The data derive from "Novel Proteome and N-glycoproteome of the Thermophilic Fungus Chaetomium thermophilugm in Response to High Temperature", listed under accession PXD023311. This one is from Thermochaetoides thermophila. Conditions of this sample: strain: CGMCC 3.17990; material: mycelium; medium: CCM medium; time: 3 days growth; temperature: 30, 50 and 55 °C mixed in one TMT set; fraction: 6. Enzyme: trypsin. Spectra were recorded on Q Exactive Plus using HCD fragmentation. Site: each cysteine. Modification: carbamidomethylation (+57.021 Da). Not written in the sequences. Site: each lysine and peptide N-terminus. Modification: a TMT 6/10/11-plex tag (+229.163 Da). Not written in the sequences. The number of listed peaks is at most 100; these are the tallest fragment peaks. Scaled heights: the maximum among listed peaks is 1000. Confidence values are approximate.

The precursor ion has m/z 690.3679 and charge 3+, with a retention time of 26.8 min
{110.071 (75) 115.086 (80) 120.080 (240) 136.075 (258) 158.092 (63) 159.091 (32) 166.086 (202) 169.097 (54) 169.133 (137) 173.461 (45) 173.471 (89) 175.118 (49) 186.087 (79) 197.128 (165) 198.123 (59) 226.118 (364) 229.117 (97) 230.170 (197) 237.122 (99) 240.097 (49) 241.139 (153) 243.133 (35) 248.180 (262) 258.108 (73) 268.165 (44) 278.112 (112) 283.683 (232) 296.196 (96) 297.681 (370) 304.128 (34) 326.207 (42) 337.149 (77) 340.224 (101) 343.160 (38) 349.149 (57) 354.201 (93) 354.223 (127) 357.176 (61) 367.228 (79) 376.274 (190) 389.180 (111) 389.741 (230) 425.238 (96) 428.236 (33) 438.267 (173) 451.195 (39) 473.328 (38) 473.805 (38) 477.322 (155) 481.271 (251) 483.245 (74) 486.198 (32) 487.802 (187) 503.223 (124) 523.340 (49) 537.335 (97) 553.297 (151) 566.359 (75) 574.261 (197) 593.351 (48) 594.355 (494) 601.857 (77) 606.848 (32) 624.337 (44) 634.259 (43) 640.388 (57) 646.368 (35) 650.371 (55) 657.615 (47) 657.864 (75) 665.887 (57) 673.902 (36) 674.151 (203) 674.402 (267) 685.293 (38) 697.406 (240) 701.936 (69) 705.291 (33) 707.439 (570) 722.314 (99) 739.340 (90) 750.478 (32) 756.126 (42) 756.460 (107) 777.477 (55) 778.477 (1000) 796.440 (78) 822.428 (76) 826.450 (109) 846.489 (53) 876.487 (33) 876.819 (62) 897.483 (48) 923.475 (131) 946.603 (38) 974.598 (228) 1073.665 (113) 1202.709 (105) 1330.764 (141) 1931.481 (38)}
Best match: HNLIAPVVEQPQYNAF (prob. 99%)
Mods: only the fixed ones; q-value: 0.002; Protein: NADP-dependent oxidoreductase domain-containing protein (CTHT_0073980, G0SI00); Organism: Chaetomium thermophilum; Observed mass: 2068.082 Da; Termini: one end was not made by the enzyme; Order not shown by the fragments: P11-N14
Peaks accounted for:
110.071 → Imm-H
120.080 → Imm-F
136.075 → Imm-Y
158.092 → internal NA-CO
166.086 → y1
169.097 → internal AP
169.133 → internal PV-CO
186.087 → internal NA
197.128 → internal PV
198.123 → internal QP-CO
226.118 → internal QP
229.117 → internal VE
230.170 → tag ion
237.122 → y2
240.097 → internal EQ-H2O
241.139 → b2++
258.108 → internal EQ
268.165 → internal APV
278.112 → internal YN
296.196 → internal PVV
297.681 → b3++
349.149 → internal YNA
354.223 → b4++
357.176 → internal VEQ
367.228 → b1
389.180 → internal PQY
389.741 → b5++
425.238 → internal PVVE
438.267 → b6++
481.271 → b2
487.802 → b7++
503.223 → internal PQYN
537.335 → b8++
553.297 → internal PVVEQ
566.359 → a3
574.261 → internal PQYNA
594.355 → b3
601.857 → b9++
665.887 → b10++
707.439 → b4
722.314 → y6-NH3
739.340 → y6
750.478 → a5
778.477 → b5
946.603 → a7
974.598 → b7
1073.665 → b8
1202.709 → b9
1330.764 → b10